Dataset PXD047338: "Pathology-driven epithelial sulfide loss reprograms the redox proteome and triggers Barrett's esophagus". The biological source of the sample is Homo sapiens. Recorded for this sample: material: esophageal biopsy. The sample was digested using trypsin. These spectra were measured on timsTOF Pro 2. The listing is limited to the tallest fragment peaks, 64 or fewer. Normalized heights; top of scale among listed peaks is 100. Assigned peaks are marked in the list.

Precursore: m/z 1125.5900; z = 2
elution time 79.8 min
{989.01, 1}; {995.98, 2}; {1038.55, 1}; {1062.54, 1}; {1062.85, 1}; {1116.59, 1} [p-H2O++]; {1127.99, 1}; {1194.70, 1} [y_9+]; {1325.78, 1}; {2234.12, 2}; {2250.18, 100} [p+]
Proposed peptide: ALEEANADLEVKIRDWHLK
Confidence: tentative, 60%